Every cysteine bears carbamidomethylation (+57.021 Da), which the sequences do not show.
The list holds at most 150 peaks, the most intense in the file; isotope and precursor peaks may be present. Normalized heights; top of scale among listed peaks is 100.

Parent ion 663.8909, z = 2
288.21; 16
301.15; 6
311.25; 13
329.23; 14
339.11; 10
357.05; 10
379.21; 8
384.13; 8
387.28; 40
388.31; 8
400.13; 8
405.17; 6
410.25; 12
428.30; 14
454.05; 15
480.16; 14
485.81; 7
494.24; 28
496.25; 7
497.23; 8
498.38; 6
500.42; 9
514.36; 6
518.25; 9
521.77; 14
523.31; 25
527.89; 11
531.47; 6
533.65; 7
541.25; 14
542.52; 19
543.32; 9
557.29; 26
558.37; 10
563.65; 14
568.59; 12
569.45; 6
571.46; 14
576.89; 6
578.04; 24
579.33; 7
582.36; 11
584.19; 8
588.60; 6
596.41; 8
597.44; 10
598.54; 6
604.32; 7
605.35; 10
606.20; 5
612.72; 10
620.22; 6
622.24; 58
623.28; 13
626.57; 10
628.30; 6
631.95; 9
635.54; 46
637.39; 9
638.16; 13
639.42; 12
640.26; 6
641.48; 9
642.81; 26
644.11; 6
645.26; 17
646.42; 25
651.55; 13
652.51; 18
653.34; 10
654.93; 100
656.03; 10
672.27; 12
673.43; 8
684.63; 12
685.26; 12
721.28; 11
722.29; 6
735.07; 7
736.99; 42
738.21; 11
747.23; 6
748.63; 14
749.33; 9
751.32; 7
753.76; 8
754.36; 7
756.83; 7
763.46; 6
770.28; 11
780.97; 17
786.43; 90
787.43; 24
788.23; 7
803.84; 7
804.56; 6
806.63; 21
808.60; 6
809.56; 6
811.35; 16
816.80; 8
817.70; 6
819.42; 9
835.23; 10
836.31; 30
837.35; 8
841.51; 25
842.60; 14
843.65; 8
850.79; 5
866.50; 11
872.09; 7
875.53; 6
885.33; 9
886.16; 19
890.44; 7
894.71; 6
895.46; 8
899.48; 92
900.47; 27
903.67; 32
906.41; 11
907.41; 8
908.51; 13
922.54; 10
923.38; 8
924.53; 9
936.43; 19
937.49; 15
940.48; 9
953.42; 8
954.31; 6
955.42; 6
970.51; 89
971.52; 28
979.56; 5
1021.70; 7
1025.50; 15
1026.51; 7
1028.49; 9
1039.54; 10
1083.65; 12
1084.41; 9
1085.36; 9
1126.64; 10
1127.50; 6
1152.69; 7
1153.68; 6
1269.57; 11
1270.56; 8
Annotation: 288.21 [y2] | 387.28 [y3] | 500.42 [y4] | 557.29 [y5] | 672.27 [y6] | 786.43 [y7] | 899.48 [y8] | 970.51 [y9] | 1083.65 [y10] | 357.05 [b4] | 428.30 [b5] | 541.25 [b6] | 770.28 [b8] | 940.48 [b10] | 1039.54 [b11] | 339.11 [b4-H2O] | 410.25 [b5-H2O] | 523.31 [b6-H2O] | 400.13 [a5] | 654.93 [prec-H2O²⁺] | 388.31 [y3 13C] | 558.37 [y5 13C] | 787.43 [y7 13C] | 900.47 [y8 13C] | 971.52 [y9 13C]
Assignment: VGSIAINDGIVLR - 0.99
Modifications: none
Precursor error: +0.4 ppm
Explained intensity: 33%
Cleavages seen: 9 of 12
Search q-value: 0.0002
Organism: Ceratopteris richardii
Precursor neutral mass: 1325.767 Da
Residues whose order the peaks leave open: V1-S3, L12-R13

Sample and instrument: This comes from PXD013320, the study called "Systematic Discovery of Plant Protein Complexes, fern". Derived from Ceratopteris richardii. Recorded for this sample: run type: fraction series; material: frond extract; extract: native extract, size exclusion chromatography. Proteolysis was carried out with trypsin. Spectra from Orbitrap Fusion. Low-resolution MS/MS; allow 0.5 m/z on fragment masses.